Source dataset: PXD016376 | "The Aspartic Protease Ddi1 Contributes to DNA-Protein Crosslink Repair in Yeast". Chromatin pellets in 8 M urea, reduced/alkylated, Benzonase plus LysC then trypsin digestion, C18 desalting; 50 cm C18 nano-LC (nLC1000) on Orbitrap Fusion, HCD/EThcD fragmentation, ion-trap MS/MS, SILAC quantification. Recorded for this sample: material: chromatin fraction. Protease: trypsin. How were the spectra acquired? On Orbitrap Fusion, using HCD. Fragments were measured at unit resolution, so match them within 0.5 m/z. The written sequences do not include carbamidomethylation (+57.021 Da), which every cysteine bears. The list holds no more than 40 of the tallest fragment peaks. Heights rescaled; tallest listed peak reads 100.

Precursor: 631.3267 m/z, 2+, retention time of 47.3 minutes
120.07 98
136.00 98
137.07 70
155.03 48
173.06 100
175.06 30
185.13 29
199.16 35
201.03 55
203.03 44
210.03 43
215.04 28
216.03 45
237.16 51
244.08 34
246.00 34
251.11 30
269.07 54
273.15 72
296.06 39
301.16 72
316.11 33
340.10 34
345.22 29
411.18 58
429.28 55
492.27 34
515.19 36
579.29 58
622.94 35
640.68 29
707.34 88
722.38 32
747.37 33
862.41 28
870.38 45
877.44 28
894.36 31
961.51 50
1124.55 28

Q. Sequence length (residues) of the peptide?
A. Peptide length = 10 residues.

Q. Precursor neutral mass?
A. From (m/z − 1.00728) × 2 we get 1260.639 Da.

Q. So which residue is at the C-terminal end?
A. K, lysine.

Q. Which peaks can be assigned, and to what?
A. 155.03 is y1; 269.07 is y2; 515.19 is y4; 961.51 is y8; 1124.55 is y9; 301.16 is b2; 747.37 is b6; 894.36 is b7; 251.11 is y2-H2O; 340.10 is b3-H2O; 273.15 is a2; 120.07 is immonium F; 136.00 is immonium Y

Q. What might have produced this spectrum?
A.
- HYGFLEFVNK(+8), probability 99%